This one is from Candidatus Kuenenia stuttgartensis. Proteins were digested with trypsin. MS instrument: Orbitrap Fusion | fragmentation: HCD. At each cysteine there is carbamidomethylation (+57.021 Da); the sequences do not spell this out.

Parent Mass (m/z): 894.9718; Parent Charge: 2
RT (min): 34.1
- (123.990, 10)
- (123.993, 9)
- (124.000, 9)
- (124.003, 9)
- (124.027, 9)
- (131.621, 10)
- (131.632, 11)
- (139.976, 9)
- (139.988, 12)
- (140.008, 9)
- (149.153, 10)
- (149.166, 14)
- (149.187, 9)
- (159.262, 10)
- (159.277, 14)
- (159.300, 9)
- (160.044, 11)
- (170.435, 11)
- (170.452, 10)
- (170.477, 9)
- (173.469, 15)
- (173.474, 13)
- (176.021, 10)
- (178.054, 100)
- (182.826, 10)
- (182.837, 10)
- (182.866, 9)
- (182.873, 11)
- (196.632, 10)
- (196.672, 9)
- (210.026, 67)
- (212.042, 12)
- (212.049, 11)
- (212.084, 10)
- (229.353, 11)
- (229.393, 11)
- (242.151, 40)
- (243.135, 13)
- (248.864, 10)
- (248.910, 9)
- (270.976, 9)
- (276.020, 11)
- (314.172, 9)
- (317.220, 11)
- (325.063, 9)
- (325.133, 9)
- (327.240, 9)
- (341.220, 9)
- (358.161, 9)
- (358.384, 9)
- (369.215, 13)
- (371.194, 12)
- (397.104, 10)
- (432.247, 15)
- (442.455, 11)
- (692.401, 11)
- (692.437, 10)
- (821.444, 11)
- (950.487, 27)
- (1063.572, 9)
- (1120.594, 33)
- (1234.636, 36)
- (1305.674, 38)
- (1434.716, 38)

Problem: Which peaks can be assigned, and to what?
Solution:
mz,ion
317.220,y3 +GIK
432.247,y4 +D
692.401,y6 +FI
821.444,y7 +E
950.487,y8 +E
1063.572,y9 +L
1120.594,y10 +G
1234.636,y11 +N
1305.674,y12 +A
1434.716,y13 +E
242.151,b3 +AGI
314.172,int. IEA

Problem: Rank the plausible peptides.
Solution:
1) AGIIEANGLEEFIDGIK (confidence 99%)

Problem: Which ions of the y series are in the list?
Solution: y3, y4, y6, y7, y8, y9, y10, y11, y12 and y13.

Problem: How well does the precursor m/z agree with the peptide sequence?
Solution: theoretical_mz=894.9725; error=-0.8 ppm.

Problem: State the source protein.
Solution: Similar to acetyl-CoA synthetase (ADP-forming) alpha subunit (acs, Q1PVJ0, Kuenenia stuttgartiensis), residues 279 to 295; number of other genes with the same peptide: 1.